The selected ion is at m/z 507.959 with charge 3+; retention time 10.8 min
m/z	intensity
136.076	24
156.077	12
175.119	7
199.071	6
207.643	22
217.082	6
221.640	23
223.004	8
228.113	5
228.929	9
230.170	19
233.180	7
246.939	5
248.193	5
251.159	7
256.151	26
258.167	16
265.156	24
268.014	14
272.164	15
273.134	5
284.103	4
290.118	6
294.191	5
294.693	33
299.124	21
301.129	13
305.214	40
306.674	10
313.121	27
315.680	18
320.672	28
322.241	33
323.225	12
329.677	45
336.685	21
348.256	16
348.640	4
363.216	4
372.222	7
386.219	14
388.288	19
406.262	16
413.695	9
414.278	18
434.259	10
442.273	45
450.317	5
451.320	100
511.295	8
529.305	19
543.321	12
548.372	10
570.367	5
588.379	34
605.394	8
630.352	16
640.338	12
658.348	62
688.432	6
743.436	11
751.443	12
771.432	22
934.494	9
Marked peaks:
* 451.320 = y1 +K[TMTpro]
* 588.379 = y2 +H
* 294.693 = y2++
* 751.443 = y3 +Y
* 442.273 = b1 +[TMTpro]-H
* 221.640 = b1++
* 529.305 = b2 +S
* 265.156 = b2++
* 658.348 = b3 +E
* 329.677 = b3++
* 771.432 = b4 +I
* 386.219 = b4++
* 934.494 = b5 +Y
* 570.367 = y2-H2O
* 511.295 = b2-H2O
* 256.151 = b2-H2O++
* 640.338 = b3-H2O
* 320.672 = b3-H2O++
* 414.278 = a1
* 630.352 = a3
* 743.436 = a4
* 199.071 = SE-H2O internal
* 217.082 = SE internal
* 273.134 = YH-CO internal
* 301.129 = YH internal
* 136.076 = immonium Y
* 305.214 = cleaved tag
Call: [TMTpro]-HSEIYHK[TMTpro], confident
Modified residues: a TMTpro tag on the N-terminus and a TMTpro tag on K7
Calculated mass: 1520.8597 Da
From protein: Glycerophosphocholine cholinephosphodiesterase ENPP6 (Enpp6, B0BND0)
Residues: 283-289
Protein's organism: Rattus norvegicus
Neutral mass: 1520.855 Da

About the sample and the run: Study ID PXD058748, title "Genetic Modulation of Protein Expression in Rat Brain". Origin (species): Rattus norvegicus. Conditions of this sample: material: whole brain. Enzyme: trypsin. How were the spectra acquired? On Orbitrap Fusion, using HCD.